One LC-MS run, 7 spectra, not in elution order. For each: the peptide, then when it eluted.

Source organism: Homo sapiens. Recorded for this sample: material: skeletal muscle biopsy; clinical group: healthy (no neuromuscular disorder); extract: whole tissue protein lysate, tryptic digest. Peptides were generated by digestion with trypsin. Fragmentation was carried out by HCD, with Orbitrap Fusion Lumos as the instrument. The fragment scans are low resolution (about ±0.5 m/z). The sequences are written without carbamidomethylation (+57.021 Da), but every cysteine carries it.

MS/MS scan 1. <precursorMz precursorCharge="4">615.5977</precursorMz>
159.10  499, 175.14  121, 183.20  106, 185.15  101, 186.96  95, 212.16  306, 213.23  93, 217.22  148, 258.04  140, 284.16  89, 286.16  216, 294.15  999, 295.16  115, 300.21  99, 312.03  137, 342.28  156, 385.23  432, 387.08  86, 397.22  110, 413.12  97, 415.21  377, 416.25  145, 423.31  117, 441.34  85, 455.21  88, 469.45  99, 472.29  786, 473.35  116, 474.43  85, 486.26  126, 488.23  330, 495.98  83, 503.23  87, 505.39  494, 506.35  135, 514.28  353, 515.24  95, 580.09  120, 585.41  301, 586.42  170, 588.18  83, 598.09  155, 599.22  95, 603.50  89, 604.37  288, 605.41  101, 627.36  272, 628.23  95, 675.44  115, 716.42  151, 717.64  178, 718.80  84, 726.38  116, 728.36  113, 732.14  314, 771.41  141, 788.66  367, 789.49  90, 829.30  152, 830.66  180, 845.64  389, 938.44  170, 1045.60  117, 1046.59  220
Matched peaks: 175.14 y1 | 385.23 y3 | 472.29 y4 | 585.41 y5 | 771.41 y6 | 486.26 b4 | 300.21 b5²⁺ | 728.36 b6 | 675.44 b11²⁺ | 732.14 b12²⁺ | 488.23 b12³⁺ | 788.66 b13²⁺ | 159.10 immonium W | 473.35 y4 13C
Possible peptides:
- KLEDLEEQLNHLLLWLSPIR: 99%
Recorded at 113.1 min

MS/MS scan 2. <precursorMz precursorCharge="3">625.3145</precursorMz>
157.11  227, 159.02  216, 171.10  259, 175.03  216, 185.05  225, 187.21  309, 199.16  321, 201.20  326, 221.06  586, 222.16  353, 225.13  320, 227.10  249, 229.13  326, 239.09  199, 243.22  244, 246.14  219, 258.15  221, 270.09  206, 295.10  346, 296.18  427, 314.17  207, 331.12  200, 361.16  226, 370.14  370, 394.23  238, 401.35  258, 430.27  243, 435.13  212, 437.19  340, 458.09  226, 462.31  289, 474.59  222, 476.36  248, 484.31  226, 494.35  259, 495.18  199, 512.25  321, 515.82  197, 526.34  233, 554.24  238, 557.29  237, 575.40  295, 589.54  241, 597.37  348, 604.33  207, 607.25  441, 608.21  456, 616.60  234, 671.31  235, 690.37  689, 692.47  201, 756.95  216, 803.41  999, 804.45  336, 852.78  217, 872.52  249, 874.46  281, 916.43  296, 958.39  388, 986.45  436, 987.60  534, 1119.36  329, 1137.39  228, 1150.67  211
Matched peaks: 246.14 y2 | 361.16 y3 | 462.31 y4 | 575.40 y5 | 690.37 y6 | 803.41 y7 | 916.43 y8 | 987.60 y9 | 494.35 y9²⁺ | 458.09 b3 | 557.29 b4 | 671.31 b5 | 958.39 b8 | 430.27 a3 | 804.45 y7 13C
Possible peptides:
- M[Oxidation]YFVNSEAILDITDVK: 99%
Recorded at 77.8 min

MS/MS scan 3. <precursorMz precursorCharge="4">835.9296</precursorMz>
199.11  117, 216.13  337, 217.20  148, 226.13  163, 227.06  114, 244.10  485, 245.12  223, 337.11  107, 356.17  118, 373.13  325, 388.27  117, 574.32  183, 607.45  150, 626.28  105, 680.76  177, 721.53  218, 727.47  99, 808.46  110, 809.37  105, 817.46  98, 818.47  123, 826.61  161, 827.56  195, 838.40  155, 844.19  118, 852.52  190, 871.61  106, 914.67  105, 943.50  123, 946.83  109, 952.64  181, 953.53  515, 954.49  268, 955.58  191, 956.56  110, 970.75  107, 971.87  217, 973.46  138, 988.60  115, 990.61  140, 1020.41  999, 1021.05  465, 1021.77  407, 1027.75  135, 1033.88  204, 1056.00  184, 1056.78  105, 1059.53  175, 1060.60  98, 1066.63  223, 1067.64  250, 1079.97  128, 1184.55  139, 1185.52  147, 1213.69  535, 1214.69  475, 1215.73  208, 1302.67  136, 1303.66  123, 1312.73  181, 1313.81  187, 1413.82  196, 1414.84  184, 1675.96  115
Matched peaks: 388.27 y3 | 574.32 y5 | 721.53 y6 | 852.52 y7 | 953.53 y8 | 1066.63 y9 | 1213.69 y10 | 1312.73 y11 | 1413.82 y12 | 838.40 y14²⁺ | 943.50 y16²⁺ | 971.87 y17²⁺ | 1020.41 y18²⁺ | 1184.55 y21²⁺ | 827.56 y22³⁺ | 952.64 y25³⁺ | 244.10 b2 | 373.13 b3 | 1302.67 b11 | 226.13 b2-H2O | 356.17 b3-NH3 | 216.13 a2 | 607.45 y10²⁺ or b10-H2O²⁺ | 954.49 y8 13C | 1214.69 y10 13C | 1303.66 b11 13C | 1313.81 y11 13C | 1414.84 y12 13C
Possible peptides:
- NEEIDEMIKEAPGPINFTVFLTMFGEKLK: 99%
Recorded at 108.6 min

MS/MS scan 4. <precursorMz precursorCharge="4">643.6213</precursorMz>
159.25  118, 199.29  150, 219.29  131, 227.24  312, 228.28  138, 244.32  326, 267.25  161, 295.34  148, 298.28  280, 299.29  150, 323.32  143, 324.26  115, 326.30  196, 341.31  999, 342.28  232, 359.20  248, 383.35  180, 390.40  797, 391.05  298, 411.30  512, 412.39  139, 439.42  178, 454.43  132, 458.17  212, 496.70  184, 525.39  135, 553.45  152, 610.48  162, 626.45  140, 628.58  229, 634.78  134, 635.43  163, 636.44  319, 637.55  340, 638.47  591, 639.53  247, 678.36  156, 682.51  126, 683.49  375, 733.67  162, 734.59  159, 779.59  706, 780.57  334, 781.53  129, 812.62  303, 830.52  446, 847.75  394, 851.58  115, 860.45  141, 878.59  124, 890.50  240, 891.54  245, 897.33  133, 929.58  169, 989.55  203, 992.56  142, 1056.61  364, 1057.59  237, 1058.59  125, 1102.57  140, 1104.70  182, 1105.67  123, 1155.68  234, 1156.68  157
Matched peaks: 244.32 y2 | 341.31 y3 | 454.43 y4 | 553.45 y5 | 682.51 y6 | 779.59 y7 | 390.40 y7²⁺ | 878.59 y8 | 1104.70 y10 | 683.49 y19³⁺ | 525.39 b5 | 638.47 b6 | 637.55 b12²⁺ | 847.75 b16²⁺ | 897.33 b17²⁺ | 323.32 y3-H2O | 628.58 b12-H2O²⁺ | 1155.68 b22-H2O²⁺ | 610.48 a6 | 639.53 b6 13C | 780.57 y7 13C | 1105.67 y10 13C
Possible peptides:
- KVPEAIPPKPESPPPEVPEVLPPK: 90%
Recorded at 47.7 min

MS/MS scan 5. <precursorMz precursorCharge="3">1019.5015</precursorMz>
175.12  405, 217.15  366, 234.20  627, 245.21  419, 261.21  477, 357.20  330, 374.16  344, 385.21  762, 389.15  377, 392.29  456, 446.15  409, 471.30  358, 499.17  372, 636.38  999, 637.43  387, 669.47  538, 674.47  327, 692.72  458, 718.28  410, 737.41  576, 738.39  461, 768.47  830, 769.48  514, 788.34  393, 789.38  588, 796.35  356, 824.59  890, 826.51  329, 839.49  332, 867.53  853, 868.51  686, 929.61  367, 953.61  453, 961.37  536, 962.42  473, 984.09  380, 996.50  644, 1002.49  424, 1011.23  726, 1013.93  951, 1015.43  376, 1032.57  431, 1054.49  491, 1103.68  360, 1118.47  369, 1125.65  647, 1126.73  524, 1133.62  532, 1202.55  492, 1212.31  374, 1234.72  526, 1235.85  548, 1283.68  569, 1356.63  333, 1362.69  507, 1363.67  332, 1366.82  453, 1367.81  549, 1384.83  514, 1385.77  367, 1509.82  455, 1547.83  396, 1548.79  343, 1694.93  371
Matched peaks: 234.20 y2 | 392.29 y4 | 636.38 y6 | 737.41 y7 | 824.59 y8 | 961.37 y9 | 1032.57 y10 | 1133.62 y11 | 1234.72 y12 | 1362.69 y13 | 1509.82 y14 | 385.21 b3 | 669.47 b7 | 768.47 b8 | 867.53 b9 | 996.50 b10 | 1125.65 b11 | 1283.68 b13 | 1384.83 b14 | 1547.83 b15 | 1694.93 b16 | 357.20 a3 | 1013.93 prec-H2O³⁺ | 637.43 y6 13C | 769.48 b8 13C | 1126.73 b11 13C | 1363.67 y13 13C | 1385.77 b14 13C | 1548.79 b15 13C
Possible peptides:
- RLDVGGAVVEESATYFQTTAHSTPFSASK: 99%
Recorded at 64.1 min

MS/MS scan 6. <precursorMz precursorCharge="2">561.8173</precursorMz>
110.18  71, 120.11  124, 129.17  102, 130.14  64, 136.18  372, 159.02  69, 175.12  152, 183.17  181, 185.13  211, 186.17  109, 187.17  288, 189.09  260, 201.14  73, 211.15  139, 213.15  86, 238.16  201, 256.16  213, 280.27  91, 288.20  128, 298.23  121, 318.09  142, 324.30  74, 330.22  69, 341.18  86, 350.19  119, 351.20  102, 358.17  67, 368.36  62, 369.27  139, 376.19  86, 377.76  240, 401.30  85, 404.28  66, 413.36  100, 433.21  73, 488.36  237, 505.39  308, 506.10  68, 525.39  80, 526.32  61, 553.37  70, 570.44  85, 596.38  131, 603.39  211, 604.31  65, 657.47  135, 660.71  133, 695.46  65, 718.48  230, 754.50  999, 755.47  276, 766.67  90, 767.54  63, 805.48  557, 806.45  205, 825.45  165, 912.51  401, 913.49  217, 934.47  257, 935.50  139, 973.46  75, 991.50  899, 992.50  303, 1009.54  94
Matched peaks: 175.12 y1 | 288.20 y2 | 570.44 y6 | 657.47 y7 | 754.50 y8 | 377.76 y8²⁺ | 825.45 y9 | 413.36 y9²⁺ | 912.51 y10 | 1009.54 y11 | 505.39 y11²⁺ | 211.15 b2 | 298.23 b3 | 369.27 b4 | 368.36 y3-NH3 | 404.28 y9-H2O²⁺ | 280.27 b3-H2O | 183.17 a2 | 341.18 a4 | 755.47 y8 13C | 913.49 y10 13C
Possible peptides:
- LPSAPSGGAPIR: 99%
Recorded at 27.3 min

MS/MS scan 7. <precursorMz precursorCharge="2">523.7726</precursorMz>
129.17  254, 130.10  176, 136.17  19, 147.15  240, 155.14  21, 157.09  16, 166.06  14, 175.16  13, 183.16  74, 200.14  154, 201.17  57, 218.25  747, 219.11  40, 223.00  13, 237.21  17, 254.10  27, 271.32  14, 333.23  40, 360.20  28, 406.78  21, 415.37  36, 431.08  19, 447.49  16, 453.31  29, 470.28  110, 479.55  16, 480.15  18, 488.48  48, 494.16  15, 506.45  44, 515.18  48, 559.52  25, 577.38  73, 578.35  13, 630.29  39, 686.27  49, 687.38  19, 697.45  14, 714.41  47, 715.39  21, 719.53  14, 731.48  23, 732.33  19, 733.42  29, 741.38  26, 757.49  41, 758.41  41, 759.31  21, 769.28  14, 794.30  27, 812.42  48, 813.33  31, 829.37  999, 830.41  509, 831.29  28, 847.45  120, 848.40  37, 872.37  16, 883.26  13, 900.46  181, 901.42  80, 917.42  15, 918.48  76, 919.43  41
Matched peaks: 147.15 y1 | 218.25 y2 | 847.45 y8 | 918.48 y9 | 200.14 b2 | 715.39 b7 | 829.37 b8 | 900.46 b9 | 129.17 y1-H2O | 183.16 b2-NH3 | 254.10 b3-NH3 | 812.42 b8-NH3 | 813.33 b8-NH3 13C | 830.41 b8 13C | 848.40 y8 13C | 919.43 y9 13C
Possible peptides:
- KAAM[Oxidation]AEPNAK: 85%
Recorded at 10.3 min